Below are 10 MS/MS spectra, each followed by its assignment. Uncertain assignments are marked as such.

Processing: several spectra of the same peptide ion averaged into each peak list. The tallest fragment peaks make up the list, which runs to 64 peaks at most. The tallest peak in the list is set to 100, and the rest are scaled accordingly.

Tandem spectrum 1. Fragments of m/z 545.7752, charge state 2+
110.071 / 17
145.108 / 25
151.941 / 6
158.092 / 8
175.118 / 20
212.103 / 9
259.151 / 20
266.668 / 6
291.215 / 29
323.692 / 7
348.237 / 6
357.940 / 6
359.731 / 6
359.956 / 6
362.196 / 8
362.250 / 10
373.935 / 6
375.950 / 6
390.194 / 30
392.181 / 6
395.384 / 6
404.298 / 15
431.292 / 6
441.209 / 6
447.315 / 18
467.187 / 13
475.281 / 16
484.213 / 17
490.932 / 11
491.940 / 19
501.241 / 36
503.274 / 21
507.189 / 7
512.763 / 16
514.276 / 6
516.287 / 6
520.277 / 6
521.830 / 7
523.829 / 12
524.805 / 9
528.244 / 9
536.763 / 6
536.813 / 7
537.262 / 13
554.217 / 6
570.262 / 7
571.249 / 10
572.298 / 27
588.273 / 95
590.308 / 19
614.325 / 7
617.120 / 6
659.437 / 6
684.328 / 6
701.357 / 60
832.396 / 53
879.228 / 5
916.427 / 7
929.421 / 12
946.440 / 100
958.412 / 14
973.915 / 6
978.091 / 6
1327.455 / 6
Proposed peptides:
1. [iTRAQ4plex]-NMISPNDR [99%]
Calculated monoisotopic mass: 1089.5359 Da
Stretches of unproven order: P5-D7
Explained peaks:
  145.108 intact tag
  158.092 y1-NH3
  175.118 y1
  212.103 internal PN
  259.151 b1
  362.196 a2
  390.194 b2
  475.281 a3
  484.213 y4-NH3
  501.241 y4
  503.274 b3
  536.763 p-H2O²⁺
  537.262 p-NH3²⁺
  570.262 y5-H2O
  571.249 y5-NH3
  572.298 b4-H2O
  588.273 y5
  590.308 b4
  684.328 y6-NH3
  701.357 y6
  832.396 y7
  916.427 b7

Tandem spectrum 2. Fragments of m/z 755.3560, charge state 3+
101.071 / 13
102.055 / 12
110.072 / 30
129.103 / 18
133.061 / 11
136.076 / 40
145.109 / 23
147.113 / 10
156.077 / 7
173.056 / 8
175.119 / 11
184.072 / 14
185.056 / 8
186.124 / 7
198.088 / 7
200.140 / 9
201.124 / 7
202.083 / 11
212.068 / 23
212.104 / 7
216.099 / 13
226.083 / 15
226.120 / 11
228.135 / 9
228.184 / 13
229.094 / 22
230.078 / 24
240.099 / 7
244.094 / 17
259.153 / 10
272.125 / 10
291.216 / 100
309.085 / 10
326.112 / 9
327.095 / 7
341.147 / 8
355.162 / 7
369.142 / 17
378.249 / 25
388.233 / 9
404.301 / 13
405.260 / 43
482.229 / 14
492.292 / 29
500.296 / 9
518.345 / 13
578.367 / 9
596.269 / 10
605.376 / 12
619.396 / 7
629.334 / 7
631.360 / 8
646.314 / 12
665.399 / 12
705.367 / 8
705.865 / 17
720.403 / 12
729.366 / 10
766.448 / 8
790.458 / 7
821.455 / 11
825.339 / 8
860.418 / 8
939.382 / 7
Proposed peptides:
1. [iTRAQ4plex]-NLQEES[Phospho]NTTEQTSSLSK[iTRAQ4plex] [65%]
2. [iTRAQ4plex]-NLQEESNT[Phospho]TEQTSSLSK[iTRAQ4plex] [15%]
3. [iTRAQ4plex]-NLQEESNTT[Phospho]EQTSSLSK[iTRAQ4plex] [15%]
Localization is not certain.
Explained peaks for the leading candidate:
  101.071 immonium Q
  102.055 immonium E
  145.109 intact tag
  259.153 b1
  291.216 y1
  378.249 y2
  500.296 b3
  578.367 y4
  629.334 b4
  665.399 y5
  766.448 y6

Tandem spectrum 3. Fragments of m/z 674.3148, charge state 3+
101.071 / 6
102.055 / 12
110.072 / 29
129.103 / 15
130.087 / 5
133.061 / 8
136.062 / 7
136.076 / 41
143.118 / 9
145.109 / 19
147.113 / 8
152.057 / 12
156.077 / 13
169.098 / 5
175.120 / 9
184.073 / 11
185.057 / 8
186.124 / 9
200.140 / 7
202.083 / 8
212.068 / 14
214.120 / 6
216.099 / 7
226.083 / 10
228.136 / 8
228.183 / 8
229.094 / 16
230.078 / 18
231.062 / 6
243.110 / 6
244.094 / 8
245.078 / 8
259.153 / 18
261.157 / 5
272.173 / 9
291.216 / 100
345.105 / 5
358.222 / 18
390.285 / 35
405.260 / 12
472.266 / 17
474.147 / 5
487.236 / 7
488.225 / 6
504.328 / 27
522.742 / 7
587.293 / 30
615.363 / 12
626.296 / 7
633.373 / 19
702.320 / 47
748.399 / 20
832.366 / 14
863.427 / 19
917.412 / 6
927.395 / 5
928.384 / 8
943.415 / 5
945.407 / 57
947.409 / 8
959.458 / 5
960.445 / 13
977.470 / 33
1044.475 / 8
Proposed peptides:
1. [iTRAQ4plex]-NVNDDENVNDDENVK[iTRAQ4plex] [99%]
Calculated monoisotopic mass: 2019.9225 Da
Stretches of unproven order: E6-N7
Explained peaks:
  102.055 immonium E
  145.109 intact tag
  186.124 internal VN-CO
  202.083 internal ND-CO
  214.120 internal VN
  216.099 internal EN-CO
  226.083 internal EN-H2O
  230.078 internal ND
  231.062 internal DD
  244.094 internal EN
  245.078 internal DE
  259.153 b1
  291.216 y1
  345.105 internal NDD
  358.222 b2
  390.285 y2
  472.266 b3
  474.147 internal NDDE
  504.328 y3
  587.293 b4
  615.363 y4-H2O
  633.373 y4
  702.320 b5
  748.399 y5
  832.366 y13²⁺
  863.427 y6
  917.412 a7
  927.395 b7-H2O
  928.384 b7-NH3
  945.407 b7
  959.458 y7-H2O
  960.445 y7-NH3
  977.470 y7
  1044.475 b8

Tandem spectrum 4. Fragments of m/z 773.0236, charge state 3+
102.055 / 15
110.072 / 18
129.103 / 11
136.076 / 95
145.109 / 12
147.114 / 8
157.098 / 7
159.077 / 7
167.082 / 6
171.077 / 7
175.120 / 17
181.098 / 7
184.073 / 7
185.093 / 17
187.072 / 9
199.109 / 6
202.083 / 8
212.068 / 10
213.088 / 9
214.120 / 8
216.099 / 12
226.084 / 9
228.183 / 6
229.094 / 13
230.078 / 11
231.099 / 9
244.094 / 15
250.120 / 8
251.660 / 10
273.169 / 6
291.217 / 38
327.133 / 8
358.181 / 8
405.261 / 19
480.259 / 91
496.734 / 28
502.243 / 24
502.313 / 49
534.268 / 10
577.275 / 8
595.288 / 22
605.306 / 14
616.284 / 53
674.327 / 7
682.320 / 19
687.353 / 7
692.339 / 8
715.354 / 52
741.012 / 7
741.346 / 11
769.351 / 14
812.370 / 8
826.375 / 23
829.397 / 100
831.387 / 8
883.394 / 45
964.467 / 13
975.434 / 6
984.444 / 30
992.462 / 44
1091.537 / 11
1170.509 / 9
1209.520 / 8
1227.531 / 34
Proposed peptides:
1. [iTRAQ4plex]-QNDNVNYVGGETGGSSNGFTR [90%]
Calculated monoisotopic mass: 2316.0489 Da
Stretches of unproven order: N2-D3, G9-N17, G18-T20
Explained peaks:
  102.055 immonium E
  129.103 internal VG-CO
  136.076 immonium Y
  145.109 intact tag
  157.098 internal VG
  159.077 internal TG
  175.120 y1
  184.073 internal SN-H2O
  187.072 internal GE
  202.083 internal SN
  213.088 internal ET-H2O
  214.120 internal NV
  216.099 internal TGG
  226.084 internal GGE-H2O
  230.078 internal ND
  231.099 internal ET
  244.094 internal GGE
  273.169 b1
  480.259 y4
  502.243 b3
  577.275 y5-NH3
  616.284 b4
  687.353 a5
  715.354 b5
  812.370 b6-NH3
  829.397 b6
  964.467 a7
  975.434 b7-NH3
  992.462 b7
  1091.537 b8
  1209.520 y13-NH3

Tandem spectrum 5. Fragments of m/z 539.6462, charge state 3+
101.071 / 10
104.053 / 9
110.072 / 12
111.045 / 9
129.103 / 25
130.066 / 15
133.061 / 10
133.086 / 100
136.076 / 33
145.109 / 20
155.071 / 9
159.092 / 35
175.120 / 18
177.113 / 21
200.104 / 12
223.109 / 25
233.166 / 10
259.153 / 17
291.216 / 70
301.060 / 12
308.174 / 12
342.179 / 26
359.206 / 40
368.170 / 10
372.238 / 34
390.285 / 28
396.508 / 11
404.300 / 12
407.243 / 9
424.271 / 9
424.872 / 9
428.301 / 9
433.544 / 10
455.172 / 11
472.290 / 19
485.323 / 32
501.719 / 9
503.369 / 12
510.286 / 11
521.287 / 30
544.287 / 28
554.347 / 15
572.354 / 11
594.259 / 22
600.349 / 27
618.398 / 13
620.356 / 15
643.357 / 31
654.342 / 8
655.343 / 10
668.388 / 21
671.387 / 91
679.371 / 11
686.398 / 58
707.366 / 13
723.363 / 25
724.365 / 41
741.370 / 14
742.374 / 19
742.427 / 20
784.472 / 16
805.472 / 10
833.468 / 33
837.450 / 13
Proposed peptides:
1. [iTRAQ4plex]-NILSNFIAQIPSR [99%]
Calculated monoisotopic mass: 1615.9168 Da
Protein match: GRIP and coiled-coil domain-containing protein (PF3D7_0305200, O97237)
Stretches of unproven order: P11-S12
Explained peaks:
  101.071 immonium Q
  145.109 intact tag
  175.120 y1
  259.153 b1
  342.179 y3-NH3
  359.206 y3
  372.238 b2
  472.290 y4
  485.323 b3
  554.347 b4-H2O
  572.354 b4
  600.349 y5
  668.388 b5-H2O
  671.387 y6
  686.398 b5
  784.472 y7
  805.472 a6
  833.468 b6

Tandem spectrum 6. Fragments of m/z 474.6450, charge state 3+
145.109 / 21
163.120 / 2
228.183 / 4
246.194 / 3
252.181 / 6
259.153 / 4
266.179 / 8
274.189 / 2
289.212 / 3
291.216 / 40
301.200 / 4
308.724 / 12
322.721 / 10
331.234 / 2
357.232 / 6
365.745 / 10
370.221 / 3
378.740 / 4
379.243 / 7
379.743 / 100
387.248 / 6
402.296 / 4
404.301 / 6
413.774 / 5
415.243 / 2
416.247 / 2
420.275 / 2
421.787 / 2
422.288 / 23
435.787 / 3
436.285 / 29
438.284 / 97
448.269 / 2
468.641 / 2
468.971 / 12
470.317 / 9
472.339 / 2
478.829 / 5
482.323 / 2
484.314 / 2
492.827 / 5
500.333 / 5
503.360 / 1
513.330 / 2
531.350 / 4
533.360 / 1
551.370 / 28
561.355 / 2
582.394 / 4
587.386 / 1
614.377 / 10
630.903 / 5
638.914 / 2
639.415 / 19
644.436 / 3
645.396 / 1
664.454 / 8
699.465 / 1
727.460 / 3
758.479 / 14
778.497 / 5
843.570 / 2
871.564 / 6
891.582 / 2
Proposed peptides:
1. [iTRAQ4plex]-NK[iTRAQ4plex]LNLIFK[iTRAQ4plex] [99%]
Calculated monoisotopic mass: 1420.9131 Da
Stretches of unproven order: none
Explained peaks:
  145.109 intact tag
  259.153 b1
  266.179 b2²⁺
  274.189 y1-NH3
  291.216 y1
  322.721 b3²⁺
  379.743 b4²⁺
  420.275 y2-H2O
  436.285 b5²⁺
  438.284 y2
  468.641 p-H2O³⁺
  468.971 p-NH3³⁺
  484.314 b6-NH3²⁺
  492.827 b6²⁺
  500.333 internal K[iTRAQ4plex]LN
  503.360 a2
  531.350 b2
  533.360 y3-H2O
  551.370 y3
  582.394 y7²⁺
  644.436 b3
  664.454 y4
  758.479 b4
  778.497 y5
  843.570 a5
  871.564 b5
  891.582 y6

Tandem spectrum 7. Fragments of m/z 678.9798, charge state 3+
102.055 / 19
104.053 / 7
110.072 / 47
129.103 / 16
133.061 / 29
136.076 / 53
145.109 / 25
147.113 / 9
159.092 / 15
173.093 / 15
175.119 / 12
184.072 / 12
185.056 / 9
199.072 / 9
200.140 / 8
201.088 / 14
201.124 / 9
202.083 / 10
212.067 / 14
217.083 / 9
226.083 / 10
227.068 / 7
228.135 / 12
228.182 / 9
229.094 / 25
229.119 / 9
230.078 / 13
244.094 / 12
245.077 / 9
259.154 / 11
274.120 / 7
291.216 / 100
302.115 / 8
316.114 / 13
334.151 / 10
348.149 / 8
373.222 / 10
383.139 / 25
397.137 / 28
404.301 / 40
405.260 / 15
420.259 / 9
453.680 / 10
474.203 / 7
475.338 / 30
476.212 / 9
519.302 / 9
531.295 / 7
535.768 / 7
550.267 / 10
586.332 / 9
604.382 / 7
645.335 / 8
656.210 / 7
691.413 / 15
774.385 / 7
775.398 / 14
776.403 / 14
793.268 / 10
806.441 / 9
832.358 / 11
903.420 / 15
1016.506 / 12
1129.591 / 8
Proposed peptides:
1. [iTRAQ4plex]-NS[Phospho]DDHLLIEENNELR [99%]
Calculated monoisotopic mass: 2033.9177 Da
Protein match: Trophozoite exported protein 1 (TEX1, Q6LFN2)
Stretches of unproven order: S2-D4, N12-L14
Explained peaks:
  102.055 immonium E
  110.072 immonium H
  145.109 intact tag
  175.119 y1
  259.154 b1
  348.149 b5-H3PO4²⁺
  397.137 b5²⁺
  453.680 b6²⁺
  531.295 y4
  645.335 y5
  656.210 b4
  774.385 y6
  793.268 b5
  903.420 y7
  1016.506 y8
  1129.591 y9

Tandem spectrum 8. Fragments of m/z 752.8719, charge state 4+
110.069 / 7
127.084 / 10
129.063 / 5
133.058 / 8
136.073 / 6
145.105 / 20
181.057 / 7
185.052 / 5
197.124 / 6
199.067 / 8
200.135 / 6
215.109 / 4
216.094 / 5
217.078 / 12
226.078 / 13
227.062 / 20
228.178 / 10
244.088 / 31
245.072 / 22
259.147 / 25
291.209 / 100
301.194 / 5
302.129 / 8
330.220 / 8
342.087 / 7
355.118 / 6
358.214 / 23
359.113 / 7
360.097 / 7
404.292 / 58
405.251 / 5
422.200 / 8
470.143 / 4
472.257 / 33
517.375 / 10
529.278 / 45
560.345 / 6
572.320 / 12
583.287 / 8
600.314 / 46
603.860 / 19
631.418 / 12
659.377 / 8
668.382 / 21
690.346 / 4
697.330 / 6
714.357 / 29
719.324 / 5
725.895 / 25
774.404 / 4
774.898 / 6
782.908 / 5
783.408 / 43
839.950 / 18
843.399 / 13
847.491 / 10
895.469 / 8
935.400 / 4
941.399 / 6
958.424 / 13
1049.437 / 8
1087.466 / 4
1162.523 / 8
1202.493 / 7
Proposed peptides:
1. [iTRAQ4plex]-NVNGANEDEDQIDDESK[iTRAQ4plex]SENIIK[iTRAQ4plex] [99%]
Calculated monoisotopic mass: 3007.4584 Da
Stretches of unproven order: S18-E19
Explained peaks:
  129.063 internal GA
  145.105 intact tag
  199.067 internal ES-H2O
  216.094 internal NE-CO
  217.078 internal ES
  226.078 internal NE-H2O
  227.062 internal ED-H2O
  244.088 internal NE
  245.072 internal ED
  259.147 b1
  291.209 y1
  330.220 a2
  342.087 internal DED-H2O
  358.214 b2
  359.113 internal NED
  360.097 internal DED
  404.292 y2
  472.257 b3
  517.375 y3
  529.278 b4
  560.345 y7²⁺
  572.320 a5
  583.287 b5-NH3
  600.314 b5
  603.860 y8²⁺
  631.418 y4
  659.377 y9-H2O²⁺
  668.382 y9²⁺
  697.330 b6-NH3
  714.357 b6
  725.895 y10²⁺
  774.404 y11-H2O²⁺
  774.898 y11-NH3²⁺
  783.408 y11²⁺
  839.950 y12²⁺
  843.399 b7
  847.491 y6
  895.469 y13-NH3²⁺
  941.399 b8-NH3
  958.424 b8
  1087.466 b9
  1202.493 b10

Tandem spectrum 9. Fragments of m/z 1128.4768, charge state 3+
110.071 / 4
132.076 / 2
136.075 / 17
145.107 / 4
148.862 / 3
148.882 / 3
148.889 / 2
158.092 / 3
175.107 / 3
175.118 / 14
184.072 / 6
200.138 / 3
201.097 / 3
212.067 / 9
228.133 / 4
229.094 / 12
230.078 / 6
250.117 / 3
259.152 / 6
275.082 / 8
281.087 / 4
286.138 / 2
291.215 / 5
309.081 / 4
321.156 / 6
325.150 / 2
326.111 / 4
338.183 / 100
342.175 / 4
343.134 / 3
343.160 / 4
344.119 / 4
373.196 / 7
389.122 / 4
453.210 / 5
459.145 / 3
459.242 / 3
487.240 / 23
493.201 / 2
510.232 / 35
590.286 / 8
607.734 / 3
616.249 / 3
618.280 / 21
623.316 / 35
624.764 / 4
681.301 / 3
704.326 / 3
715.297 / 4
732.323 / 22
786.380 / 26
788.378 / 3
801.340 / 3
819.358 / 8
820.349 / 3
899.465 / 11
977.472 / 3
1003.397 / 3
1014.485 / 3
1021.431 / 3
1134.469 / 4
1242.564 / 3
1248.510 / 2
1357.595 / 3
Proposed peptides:
1. [iTRAQ4plex]-NNNMNSSNNNLNNC[Carbamidomethyl]NYDNNDLYLGDYR [99%]
Calculated monoisotopic mass: 3382.4085 Da
Stretches of unproven order: S7-N9, L11-Y16, D17-N19
Explained peaks:
  136.075 immonium Y
  145.107 intact tag
  158.092 y1-NH3
  175.118 y1
  200.138 internal NL-CO
  201.097 internal NN-CO
  228.133 internal NL
  229.094 internal NN
  230.078 internal DN
  259.152 b1
  275.082 internal NC[Carbamidomethyl]
  286.138 internal LGD
  321.156 y2-NH3
  338.183 y2
  342.175 internal NNL
  343.134 internal NNN
  343.160 internal NDL
  344.119 internal DNN
  373.196 b2
  389.122 internal NNC[Carbamidomethyl]
  453.210 y3
  459.145 internal DNND
  459.242 a3
  487.240 b3
  493.201 y4-NH3
  510.232 y4
  590.286 a4
  618.280 b4
  623.316 y5
  704.326 a5
  715.297 b5-NH3
  732.323 b5
  786.380 y6
  801.340 b6-H2O
  819.358 b6
  820.349 b6+i
  899.465 y7
  1003.397 b8-NH3
  1014.485 y8
  1134.469 b9
  1248.510 b10
  1357.595 y11

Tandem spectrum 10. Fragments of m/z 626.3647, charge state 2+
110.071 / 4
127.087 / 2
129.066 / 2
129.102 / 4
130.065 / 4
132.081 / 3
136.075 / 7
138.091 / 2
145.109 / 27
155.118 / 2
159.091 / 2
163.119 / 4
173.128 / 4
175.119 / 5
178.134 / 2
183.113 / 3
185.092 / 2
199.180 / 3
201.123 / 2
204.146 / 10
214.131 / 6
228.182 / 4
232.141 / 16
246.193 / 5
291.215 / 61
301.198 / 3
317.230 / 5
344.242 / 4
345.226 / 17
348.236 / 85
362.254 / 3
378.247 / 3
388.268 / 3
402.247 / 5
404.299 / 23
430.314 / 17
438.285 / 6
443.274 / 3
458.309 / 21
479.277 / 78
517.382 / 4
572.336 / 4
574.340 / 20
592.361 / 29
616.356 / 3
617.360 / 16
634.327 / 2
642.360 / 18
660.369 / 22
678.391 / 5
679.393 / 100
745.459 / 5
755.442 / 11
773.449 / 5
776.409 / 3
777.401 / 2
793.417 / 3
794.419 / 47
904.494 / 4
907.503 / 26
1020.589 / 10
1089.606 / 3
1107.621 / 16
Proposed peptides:
1. [iTRAQ4plex]-SLLDSLMGK[iTRAQ4plex] [99%]
Calculated monoisotopic mass: 1250.7148 Da
Stretches of unproven order: none
Explained peaks:
  145.109 intact tag
  173.128 internal SL-CO
  183.113 internal SL-H2O
  201.123 internal SL
  204.146 a1
  232.141 b1
  291.215 y1
  317.230 a2
  345.226 b2
  348.236 y2
  430.314 a3
  458.309 b3
  479.277 y3
  592.361 y4
  617.360 p-H2O²⁺
  642.360 b5-H2O
  660.369 b5
  679.393 y5
  745.459 a6
  755.442 b6-H2O
  773.449 b6
  776.409 y6-H2O
  777.401 y6-H2O+i
  794.419 y6
  904.494 b7
  907.503 y7
  1020.589 y8

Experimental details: Sample species: Plasmodium falciparum. Fragmentation was carried out by HCD.